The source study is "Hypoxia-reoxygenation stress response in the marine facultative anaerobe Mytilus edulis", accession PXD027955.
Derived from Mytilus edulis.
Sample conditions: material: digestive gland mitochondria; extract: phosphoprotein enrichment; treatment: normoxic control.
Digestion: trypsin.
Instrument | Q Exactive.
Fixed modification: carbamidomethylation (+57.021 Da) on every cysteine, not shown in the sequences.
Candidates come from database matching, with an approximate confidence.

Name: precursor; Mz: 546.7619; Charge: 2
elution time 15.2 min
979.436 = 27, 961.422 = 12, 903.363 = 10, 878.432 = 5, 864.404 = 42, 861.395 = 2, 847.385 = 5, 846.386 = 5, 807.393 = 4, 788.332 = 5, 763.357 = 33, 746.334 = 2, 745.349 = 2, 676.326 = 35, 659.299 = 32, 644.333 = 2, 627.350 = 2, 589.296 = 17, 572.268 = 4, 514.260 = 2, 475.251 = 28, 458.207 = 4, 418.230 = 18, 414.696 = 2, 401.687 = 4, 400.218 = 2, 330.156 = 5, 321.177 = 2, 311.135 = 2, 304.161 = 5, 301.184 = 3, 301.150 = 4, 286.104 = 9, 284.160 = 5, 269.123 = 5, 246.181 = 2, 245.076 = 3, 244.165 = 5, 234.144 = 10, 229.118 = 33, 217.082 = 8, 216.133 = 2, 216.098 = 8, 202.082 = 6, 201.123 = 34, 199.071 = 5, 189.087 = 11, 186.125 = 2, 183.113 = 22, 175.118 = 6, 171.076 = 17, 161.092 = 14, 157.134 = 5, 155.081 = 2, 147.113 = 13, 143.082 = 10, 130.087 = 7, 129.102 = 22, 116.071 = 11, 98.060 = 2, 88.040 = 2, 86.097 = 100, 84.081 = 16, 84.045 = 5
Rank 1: LDTSSNGPSSK
Certainty: 99%
Alternatives: nothing close
Monoisotopic mass: 1091.5095 Da
Mass error: -0.2 ppm
Matched intensity: 79%
Cleavages seen: 10 of 10
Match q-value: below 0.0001
Measured neutral mass: 1091.509 Da
Residues whose order the peaks leave open: none
Interpreted peaks: immonium L/I at 86.10; y9 at 864.40; y7 at 676.33; a2 at 201.12; b2 at 229.12; y8 at 763.36; y7-NH3 at 659.30; y5 at 475.25; y10 at 979.44; y1-H2O at 129.10; y4 at 418.23; y6 at 589.30; TS-H2O internal at 171.08; immonium K-NH3 at 84.08; TS-CO internal at 161.09; y1 at 147.11; y10-H2O at 961.42; TS internal at 189.09; y2 at 234.14; DT internal at 217.08; y1-NH3 at 130.09; SN internal at 202.08; y9-NH3 at 847.39; NGP internal at 269.12; y7-NH3++ at 330.16; DT-H2O internal at 199.07; y6-NH3 at 572.27; y8-NH3 at 746.33; immonium D at 88.04; y8-H2O at 745.35; y2-H2O at 216.13; y3 at 321.18; y4-H2O at 400.22; GP internal at 155.08